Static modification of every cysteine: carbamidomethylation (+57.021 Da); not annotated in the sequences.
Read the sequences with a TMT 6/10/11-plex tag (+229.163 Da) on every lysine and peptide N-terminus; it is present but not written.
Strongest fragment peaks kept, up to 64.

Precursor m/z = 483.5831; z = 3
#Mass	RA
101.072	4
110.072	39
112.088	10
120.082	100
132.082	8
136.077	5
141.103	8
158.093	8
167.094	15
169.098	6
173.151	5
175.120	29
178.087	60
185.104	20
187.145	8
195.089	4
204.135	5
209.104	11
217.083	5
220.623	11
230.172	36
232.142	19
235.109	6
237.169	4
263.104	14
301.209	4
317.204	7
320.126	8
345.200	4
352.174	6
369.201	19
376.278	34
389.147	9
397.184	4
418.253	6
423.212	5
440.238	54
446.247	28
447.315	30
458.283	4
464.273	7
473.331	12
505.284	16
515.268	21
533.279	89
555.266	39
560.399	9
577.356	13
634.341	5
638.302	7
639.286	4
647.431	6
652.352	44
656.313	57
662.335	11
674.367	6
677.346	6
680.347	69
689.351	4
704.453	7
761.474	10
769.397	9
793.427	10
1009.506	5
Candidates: {"SESFLTDAHGR": 0.99}
Modified residues: only the fixed ones
Elemental formula: C59[13C]4H98N17[15N]O21
Calculated monoisotopic mass: 1447.7258 Da
Intensity explained: 72%
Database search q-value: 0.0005
Residues the ladder does not order: none
Annotation:
- 110.072: immonium H
- 112.088: immonium R-NH3
- 120.082: immonium F
- 158.093: y1-NH3+
- 167.094: int(HG-CO)
- 175.120: y1+
- 185.104: y3++
- 195.089: int(HG)
- 209.104: int(AH)
- 217.083: int(ES)
- 220.623: y4++
- 230.172: whole tag
- 232.142: y2+
- 235.109: int(SF)
- 317.204: b1+
- 352.174: y3-NH3+
- 369.201: y3+
- 418.253: a2+
- 423.212: y4-NH3+
- 440.238: y4+
- 446.247: b2+
- 505.284: a3+
- 515.268: b3-H2O+
- 533.279: b3+
- 555.266: y5+
- 638.302: y6-H2O+
- 639.286: y6-NH3+
- 652.352: a4+
- 656.313: y6+
- 662.335: b4-H2O+
- 680.347: b4+
- 769.397: y7+
- 793.427: b5+
- 1009.506: b7+

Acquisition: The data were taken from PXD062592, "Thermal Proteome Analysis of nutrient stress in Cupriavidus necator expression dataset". Material from Cupriavidus necator H16 was analysed. Recorded for this sample: strain: H16; material: cells. Protease for the digest: trypsin. The experiment used Q Exactive as its mass spectrometer. Note that fragments of known charge are reported as if singly charged.